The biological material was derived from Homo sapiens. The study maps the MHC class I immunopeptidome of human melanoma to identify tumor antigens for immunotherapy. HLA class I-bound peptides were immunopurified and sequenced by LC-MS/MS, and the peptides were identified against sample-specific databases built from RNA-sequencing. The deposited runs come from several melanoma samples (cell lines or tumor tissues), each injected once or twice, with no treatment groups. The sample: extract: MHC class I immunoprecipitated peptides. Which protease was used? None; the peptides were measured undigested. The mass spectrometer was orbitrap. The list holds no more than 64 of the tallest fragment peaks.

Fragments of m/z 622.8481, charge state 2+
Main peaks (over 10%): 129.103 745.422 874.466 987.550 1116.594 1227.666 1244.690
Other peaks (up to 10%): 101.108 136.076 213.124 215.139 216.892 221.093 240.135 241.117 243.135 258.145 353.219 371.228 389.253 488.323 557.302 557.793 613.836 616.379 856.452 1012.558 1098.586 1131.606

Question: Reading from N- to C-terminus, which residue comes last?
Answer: Leucine or isoleucine, written L/I.

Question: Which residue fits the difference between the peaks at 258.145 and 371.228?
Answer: Delta = 113.083; match: leucine or isoleucine (L/I) (residue mass 113.084).

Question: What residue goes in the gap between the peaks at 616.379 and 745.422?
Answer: The separation is 129.043, consistent with glutamate (E) at residue mass 129.043.

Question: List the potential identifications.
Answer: KELEEQVRTI (0.99)

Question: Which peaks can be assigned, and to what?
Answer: 101.108 [a1] | 215.139 [y2-18] | 240.135 [b2-18] | 241.117 [b2-17] | 243.135 [int. EL] | 258.145 [b2] | 353.219 [b3-18] | 371.228 [b3] | 389.253 [y3] | 488.323 [y4] | 557.302 [b9^2+] | 613.836 [prec-18^2+] | 616.379 [y5] | 745.422 [y6] | 856.452 [b7] | 874.466 [y7] | 987.550 [y8] | 1012.558 [b8] | 1098.586 [y9-18] | 1116.594 [y9] | 1244.690 [prec]

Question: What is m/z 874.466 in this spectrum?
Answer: The ion at m/z 874.466 is y7, corresponding to the last 7 residues (EEQVRTI), charge 1+.

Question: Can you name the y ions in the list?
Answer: y3, y4, y5, y6, y7, y8 and y9.